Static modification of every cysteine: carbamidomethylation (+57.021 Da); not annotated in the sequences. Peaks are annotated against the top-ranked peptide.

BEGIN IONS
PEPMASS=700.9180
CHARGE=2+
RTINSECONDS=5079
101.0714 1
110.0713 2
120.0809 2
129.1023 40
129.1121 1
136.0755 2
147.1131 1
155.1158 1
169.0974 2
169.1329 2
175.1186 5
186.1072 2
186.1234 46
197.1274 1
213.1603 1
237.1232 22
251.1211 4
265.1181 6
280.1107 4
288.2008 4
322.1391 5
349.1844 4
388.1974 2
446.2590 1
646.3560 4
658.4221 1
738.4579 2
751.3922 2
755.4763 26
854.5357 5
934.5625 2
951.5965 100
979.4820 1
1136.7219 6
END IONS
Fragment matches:
y1 +R: 175.12
y2 +L: 288.20
y6: 658.42
y7 +P: 755.48
y8 +V: 854.54
y9 +P: 951.60
y11 +GK: 1136.72
b2 +TY: 265.12
b3 +G: 322.14
b6 +KPV: 646.36
y7-NH3: 738.46
y9-NH3: 934.56
a2: 237.12
PV-CO internal: 169.13
GK internal: 186.12
PV internal: 197.13
LV internal: 213.16
YGK internal: 349.18
R immonium: 129.11
Y immonium: 136.08
Top hit: TYGKPVPGLVTLR - 0.99
Modified residues: none
Explained intensity: 79%
Bonds covered: 8 of 12
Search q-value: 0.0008
Observed mass: 1399.821 Da
Cleavage: one end was not made by the enzyme
Residues the ladder does not order: T1-Y2, G8-T11

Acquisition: Digestion enzyme: trypsin. The experiment used Q Exactive Plus as its mass spectrometer.